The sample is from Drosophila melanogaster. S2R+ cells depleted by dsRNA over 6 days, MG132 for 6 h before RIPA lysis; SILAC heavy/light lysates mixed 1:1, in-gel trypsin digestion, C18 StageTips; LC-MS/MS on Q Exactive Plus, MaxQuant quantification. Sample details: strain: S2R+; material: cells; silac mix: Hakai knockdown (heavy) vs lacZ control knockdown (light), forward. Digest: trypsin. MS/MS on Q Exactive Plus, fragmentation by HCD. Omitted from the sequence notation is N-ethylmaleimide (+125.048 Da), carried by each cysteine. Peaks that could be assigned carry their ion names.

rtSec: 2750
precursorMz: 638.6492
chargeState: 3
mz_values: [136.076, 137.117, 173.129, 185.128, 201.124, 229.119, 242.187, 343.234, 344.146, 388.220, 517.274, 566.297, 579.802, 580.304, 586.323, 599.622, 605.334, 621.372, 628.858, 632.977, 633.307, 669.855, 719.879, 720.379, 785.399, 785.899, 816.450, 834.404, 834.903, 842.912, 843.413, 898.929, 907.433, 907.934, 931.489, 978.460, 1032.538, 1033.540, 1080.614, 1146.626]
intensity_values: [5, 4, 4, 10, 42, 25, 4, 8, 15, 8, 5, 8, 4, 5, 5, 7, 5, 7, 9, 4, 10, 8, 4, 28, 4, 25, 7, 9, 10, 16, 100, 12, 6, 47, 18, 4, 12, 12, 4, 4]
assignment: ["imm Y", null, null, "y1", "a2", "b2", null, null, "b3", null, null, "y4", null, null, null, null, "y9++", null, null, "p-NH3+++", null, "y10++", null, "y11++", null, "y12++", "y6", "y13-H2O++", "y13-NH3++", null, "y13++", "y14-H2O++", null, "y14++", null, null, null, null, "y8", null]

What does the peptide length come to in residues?
It has 15 residues.

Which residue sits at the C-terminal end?
Arginine, R.

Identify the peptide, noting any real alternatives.
VEDMTEEQK[+8.0142]NK[+8.0142]YFAR[+10.0083] [almost certain]

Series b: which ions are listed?
b2 and b3.

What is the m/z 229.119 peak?
The m/z 229.119 peak is b2, meaning the first 2 residues (VE), charge 1+.